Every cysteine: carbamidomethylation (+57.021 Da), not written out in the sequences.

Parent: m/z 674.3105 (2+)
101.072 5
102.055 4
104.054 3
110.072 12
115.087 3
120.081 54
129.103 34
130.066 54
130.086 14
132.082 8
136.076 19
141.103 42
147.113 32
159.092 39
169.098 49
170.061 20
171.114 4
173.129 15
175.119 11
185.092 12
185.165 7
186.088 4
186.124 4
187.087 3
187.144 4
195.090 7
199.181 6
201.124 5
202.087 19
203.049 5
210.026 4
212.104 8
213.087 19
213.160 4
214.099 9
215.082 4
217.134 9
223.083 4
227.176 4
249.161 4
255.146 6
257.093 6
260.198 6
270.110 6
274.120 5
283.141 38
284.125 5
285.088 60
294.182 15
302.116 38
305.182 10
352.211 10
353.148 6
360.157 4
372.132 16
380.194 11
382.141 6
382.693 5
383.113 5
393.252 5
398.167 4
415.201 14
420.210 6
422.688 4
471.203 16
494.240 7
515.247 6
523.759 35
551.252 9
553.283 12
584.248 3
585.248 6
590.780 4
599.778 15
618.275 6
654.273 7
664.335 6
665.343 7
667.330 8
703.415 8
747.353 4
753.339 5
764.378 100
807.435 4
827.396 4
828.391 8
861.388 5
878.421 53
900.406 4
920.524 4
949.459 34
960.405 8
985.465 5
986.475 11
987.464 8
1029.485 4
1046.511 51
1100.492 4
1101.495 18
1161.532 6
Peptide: WDPANPNCVFK
ID confidence: very strong, 99%
Modifications: only the fixed ones
Elemental formula: C61H86N16O17S
Theoretical neutral mass: 1346.6078 Da
Precursor error: -1.0 ppm
Explained intensity: 49%
Backbone bonds with an ion: 10 of 10
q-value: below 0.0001
Protein's organism: Gibberella zeae
Measured neutral mass: 1346.606 Da
Order not shown by the fragments: none
Ions assigned: 120.081 [Imm-F]; 129.103 [y_1-H2O]; 130.086 [y_1-NH3]; 147.113 [y_1]; 159.092 [Imm-W]; 274.120 [a_2]; 283.141 [internal-PAN]; 284.125 [internal-DPA]; 294.182 [y_2]; 302.116 [b_2]; 372.132 [internal-PNC]; 380.194 [internal-PANP]; 382.693 [y_6++]; 393.252 [y_3]; 398.167 [internal-DPAN]; 471.203 [internal-PNCV]; 494.240 [internal-PANPN]; 515.247 [y_9-NH3++]; 523.759 [y_9++]; 553.283 [y_4]; 584.248 [b_5]; 618.275 [internal-PNCVF]; 667.330 [y_5]; 747.353 [y_6-NH3]; 764.378 [y_6]; 861.388 [y_7-NH3]; 878.421 [y_7]; 949.459 [y_8]; 1029.485 [y_9-NH3]; 1046.511 [y_9]; 1161.532 [y_10]
Looks chimeric with: FPDGTYIMDSAK (2+), giving 305.182 [y_3]; 360.157 [b_3]; 420.210 [y_4]; 551.252 [y_5]; 664.335 [y_6]; 827.396 [y_7]; 985.465 [y_9]; 1100.492 [y_10]

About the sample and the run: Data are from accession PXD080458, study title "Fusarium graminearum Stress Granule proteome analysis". Organism(s): Fusarium graminearum. Recorded for this sample: extract: stress granule-enriched fraction. The proteins were cleaved with trypsin. Spectra were acquired on Q Exactive.